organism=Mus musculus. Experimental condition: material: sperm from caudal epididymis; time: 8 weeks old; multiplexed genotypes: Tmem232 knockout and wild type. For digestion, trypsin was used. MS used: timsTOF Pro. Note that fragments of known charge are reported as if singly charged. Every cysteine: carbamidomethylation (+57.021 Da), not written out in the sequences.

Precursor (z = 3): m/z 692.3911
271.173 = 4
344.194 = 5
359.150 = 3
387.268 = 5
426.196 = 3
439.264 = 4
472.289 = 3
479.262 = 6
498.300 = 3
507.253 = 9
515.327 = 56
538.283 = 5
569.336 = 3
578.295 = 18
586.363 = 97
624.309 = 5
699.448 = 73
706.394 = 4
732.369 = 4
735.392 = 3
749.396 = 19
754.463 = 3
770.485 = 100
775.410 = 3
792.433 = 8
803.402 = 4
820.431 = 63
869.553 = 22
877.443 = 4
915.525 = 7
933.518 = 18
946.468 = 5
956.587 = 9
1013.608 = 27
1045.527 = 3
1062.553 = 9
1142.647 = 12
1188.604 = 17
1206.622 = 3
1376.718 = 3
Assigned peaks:
387.268 → y3
515.327 → y5
586.363 → y6
699.448 → y7
770.485 → y8
869.553 → y9
956.587 → y10
1013.608 → y11
1142.647 → y12
439.264 → b4
749.396 → b6
820.431 → b7
933.518 → b8
1062.553 → b9
1206.622 → b11
1376.718 → b13
271.173 → y2-NH3
498.300 → y5-NH3
569.336 → y6-NH3
732.369 → b6-NH3
803.402 → b7-NH3
1045.527 → b9-NH3
1188.604 → b11-H2O
792.433 → a7
344.194 → int PVF
472.289 → int KPVF
578.295 → int PVFYA
Sequence: NKPVFYALEGSVAIAGAVIR 99%
Molecular formula: C96H155N25O26; Calculated monoisotopic mass: 2074.1575 Da; Mass error: -2.9 ppm; Explained intensity: 91%; Backbone bonds with an ion: 12 of 19; Protein: Glycerol kinase 2 (Gk2, Q9WU65); Location: 311-330; Observed mass: 2074.151 Da; Order taken from the database: N1-V4, F5-Y6, G16-A17, V18-R20